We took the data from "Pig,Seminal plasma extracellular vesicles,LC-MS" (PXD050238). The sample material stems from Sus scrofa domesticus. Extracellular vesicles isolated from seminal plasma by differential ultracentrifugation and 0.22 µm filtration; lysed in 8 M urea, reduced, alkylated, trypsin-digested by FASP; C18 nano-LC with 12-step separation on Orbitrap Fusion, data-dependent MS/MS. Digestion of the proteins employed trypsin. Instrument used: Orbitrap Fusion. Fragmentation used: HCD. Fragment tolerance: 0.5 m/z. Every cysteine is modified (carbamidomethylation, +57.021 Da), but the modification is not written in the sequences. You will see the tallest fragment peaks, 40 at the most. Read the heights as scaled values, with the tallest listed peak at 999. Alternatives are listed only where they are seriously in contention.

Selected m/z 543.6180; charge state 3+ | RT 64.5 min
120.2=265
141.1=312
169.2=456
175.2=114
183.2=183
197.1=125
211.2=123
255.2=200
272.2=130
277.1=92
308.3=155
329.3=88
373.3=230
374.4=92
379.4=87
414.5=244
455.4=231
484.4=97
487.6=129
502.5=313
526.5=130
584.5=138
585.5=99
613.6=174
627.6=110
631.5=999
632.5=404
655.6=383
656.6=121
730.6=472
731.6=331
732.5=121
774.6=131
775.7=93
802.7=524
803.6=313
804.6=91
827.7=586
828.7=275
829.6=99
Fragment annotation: y(1) at 175.2, y(2) at 272.2, y(3) at 373.3, y(4) at 502.5, y(5) at 631.5, y(6) at 730.6, y(7) at 827.7, y(7)++ at 414.5, b(2) at 169.2, b(4) at 379.4, b(5) at 526.5, b(6) at 655.6, b(7) at 802.7, y(2)-NH3 at 255.2, y(4)-H2O at 484.4, a(6) at 627.6, immonium F at 120.2, y(5) iso1 at 632.5, b(6) iso1 at 656.6, b(7) iso1 at 803.6, y(7) iso1 at 828.7
Potential peptides:
1. APPLFEFPVEETPR [near certain]
Chemical formula: C77H113N17O22 | Calculated mass: 1627.8246 Da | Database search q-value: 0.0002 | Source protein: Dopey family member 2 (DOPEY2, A0A0B8RTR8) | Position in protein: 2257-2270 | Precursor neutral mass: 1627.832 Da